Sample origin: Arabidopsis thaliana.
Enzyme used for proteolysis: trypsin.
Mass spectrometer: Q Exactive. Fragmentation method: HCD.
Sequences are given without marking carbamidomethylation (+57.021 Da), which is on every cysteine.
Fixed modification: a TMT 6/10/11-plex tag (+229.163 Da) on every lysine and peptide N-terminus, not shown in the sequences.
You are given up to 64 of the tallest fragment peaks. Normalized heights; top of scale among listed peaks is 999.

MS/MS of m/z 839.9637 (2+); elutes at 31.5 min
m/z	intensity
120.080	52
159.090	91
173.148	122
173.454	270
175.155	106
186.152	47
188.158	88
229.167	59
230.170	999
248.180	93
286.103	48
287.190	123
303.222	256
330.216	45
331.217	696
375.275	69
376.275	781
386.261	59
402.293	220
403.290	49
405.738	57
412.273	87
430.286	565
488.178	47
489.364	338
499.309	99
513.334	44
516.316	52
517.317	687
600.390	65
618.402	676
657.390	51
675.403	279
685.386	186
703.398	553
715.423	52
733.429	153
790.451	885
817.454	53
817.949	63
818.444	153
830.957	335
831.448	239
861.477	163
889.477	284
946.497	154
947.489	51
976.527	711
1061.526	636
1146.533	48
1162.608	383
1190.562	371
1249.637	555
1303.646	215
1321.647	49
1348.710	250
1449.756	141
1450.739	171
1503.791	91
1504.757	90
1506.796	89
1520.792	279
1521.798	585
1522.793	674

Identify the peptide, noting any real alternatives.
TVSWWGDEIK [0.99]

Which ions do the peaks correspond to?
159.090 (imm W), 230.170 (cleaved tag), 303.222 (a1+), 331.217 (b1+), 376.275 (y1+), 402.293 (a2+), 412.273 (b2-H2O+), 430.286 (b2+), 488.178 (int(WGDE)), 489.364 (y2+), 499.309 (b3-H2O+), 517.317 (b3+), 600.390 (y3-H2O+), 618.402 (y3+), 675.403 (a4+), 685.386 (b4-H2O+), 703.398 (b4+), 715.423 (y4-H2O+), 733.429 (y4+), 790.451 (y5+), 830.957 (p-H2O++), 831.448 (p-NH3++), 861.477 (a5+), 889.477 (b5+), 946.497 (b6+), 976.527 (y6+), 1061.526 (b7+), 1162.608 (y7+), 1190.562 (b8+), 1249.637 (y8+), 1303.646 (b9+), 1348.710 (y9+)

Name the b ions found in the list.
b1, b2, b3, b4, b5, b6, b7, b8 and b9.